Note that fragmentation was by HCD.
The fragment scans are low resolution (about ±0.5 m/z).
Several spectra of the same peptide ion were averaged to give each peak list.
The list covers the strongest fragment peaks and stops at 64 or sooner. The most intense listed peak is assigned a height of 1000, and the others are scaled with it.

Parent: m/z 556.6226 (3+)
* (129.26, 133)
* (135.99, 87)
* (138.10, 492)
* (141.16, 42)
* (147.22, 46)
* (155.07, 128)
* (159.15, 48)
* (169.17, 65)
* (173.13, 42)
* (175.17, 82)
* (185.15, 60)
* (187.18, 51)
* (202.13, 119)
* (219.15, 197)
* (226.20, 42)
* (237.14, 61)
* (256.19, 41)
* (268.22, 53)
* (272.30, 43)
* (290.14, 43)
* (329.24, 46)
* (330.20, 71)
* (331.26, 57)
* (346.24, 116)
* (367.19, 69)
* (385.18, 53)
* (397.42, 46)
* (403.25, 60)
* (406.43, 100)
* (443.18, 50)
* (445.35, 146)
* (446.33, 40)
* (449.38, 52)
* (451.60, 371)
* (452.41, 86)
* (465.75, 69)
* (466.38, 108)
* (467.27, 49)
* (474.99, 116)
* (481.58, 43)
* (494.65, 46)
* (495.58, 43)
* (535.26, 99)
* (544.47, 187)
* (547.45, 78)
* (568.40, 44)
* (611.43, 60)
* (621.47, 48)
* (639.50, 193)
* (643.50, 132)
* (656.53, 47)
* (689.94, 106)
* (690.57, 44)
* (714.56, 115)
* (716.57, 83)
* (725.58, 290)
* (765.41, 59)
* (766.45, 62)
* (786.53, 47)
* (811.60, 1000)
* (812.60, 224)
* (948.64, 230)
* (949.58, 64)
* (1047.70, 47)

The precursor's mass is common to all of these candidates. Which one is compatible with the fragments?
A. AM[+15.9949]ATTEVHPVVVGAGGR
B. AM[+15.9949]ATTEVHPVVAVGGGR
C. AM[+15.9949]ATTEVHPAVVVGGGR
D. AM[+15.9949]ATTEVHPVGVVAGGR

The answer is C, AM[+15.9949]ATTEVHPAVVVGGGR. Matched b and y ions: 14 for A, 17 for B, 20 for C and 14 for D.

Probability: 0.99
Assignments: y9 (811.60); y15(2+) (725.58); y10 (948.64); y9 iso1 (812.60); b2 (219.15); y13(2+) (639.50); y6 (544.47); y5 (445.35); y7 (643.50); y10(2+) (474.99); y4 (346.24); y8 (714.56); y14(2+) (689.94); y9(2+) (406.43); y15-H2O(2+) (716.57); y1 (175.17); y10 iso1 (949.58); b6 (621.47); y11 (1047.70); y4-NH3 (329.24); b3 (290.14); y5 iso1 (446.33)